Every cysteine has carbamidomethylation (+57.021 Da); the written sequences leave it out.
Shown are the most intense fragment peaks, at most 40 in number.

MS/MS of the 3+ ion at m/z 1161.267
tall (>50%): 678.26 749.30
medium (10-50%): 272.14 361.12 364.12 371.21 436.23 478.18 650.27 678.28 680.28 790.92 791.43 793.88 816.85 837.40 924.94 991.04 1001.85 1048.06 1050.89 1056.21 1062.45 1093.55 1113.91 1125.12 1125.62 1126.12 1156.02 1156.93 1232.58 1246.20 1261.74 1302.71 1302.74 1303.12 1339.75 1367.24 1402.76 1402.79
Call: GAWYEAAQNAGIGVN(deam)EVAVFTAAYGVVEVARGLK
Probability: 60%
Lower-ranked matches: GAWYEAAQNAGIGVNEVAVFTAAYGVVEVARGLK picked at isotope +1 (10%)
A deamidated peptide is hard to tell from a heavier isotope of the unmodified one.
Precursor neutral mass: 3480.779 Da
Fragment assignments, taking the likeliest candidate: 436.23 [y8++], 478.18 [b4], 650.27 [a6], 678.26 [b6], 749.30 [b7], 790.92 [y15++], 1048.06 [y20++], 1062.45 [b10], 1125.12 [y22++], 1232.58 [b12], 1246.20 [y25++], 1261.74 [y12], 1303.12 [y26++], 1367.24 [y27++], 1402.76 [y28++]

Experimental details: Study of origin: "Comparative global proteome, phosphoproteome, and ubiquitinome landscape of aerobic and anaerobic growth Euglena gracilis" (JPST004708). In terms of species, the sample is from Euglena gracilis. Enzymatic digestion was performed using trypsin. Fragment masses are of low resolution, good to about 0.5 m/z.